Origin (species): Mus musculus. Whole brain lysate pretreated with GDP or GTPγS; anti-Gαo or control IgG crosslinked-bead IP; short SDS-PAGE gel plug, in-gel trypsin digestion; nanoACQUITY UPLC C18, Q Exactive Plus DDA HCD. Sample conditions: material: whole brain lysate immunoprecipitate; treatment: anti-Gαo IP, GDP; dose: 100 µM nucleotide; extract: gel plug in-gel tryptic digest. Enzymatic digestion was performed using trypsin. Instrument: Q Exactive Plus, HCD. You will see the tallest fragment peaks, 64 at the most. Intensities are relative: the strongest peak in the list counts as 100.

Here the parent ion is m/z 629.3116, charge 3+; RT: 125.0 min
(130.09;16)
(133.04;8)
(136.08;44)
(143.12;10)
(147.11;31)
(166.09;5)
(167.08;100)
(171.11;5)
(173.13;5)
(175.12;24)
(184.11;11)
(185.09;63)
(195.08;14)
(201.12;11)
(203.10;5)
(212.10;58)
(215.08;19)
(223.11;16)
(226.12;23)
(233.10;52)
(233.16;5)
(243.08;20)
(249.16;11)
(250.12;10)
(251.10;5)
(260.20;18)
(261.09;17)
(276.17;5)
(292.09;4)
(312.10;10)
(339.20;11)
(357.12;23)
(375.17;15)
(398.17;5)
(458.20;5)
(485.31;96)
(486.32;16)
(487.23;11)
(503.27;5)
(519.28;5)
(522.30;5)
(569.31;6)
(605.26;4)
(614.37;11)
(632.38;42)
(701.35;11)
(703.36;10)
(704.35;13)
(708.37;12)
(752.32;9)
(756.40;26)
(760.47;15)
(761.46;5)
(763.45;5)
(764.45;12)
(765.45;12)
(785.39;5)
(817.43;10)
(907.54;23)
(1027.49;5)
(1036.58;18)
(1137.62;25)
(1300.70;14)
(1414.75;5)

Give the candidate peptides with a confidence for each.
EMNPNYTEFKFPQIK [very high, 99%]

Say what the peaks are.
147.11 (y1), 260.20 (y2), 485.31 (y4), 632.38 (y5), 760.47 (y6), 907.54 (y7), 1036.58 (y8), 1137.62 (y9), 569.31 (y9++), 1300.70 (y10), 1414.75 (y11), 756.40 (y12++), 261.09 (b2), 130.09 (y1-NH3), 243.08 (b2-H2O), 357.12 (b3-H2O), 233.10 (a2), 184.11 (NP-CO internal), 212.10 (NP internal), 226.12 (PQ internal), 276.17 (FK internal), 339.20 (PQI internal), 375.17 (PNY internal), 605.26 (PNYTE internal), 136.08 (immonium Y)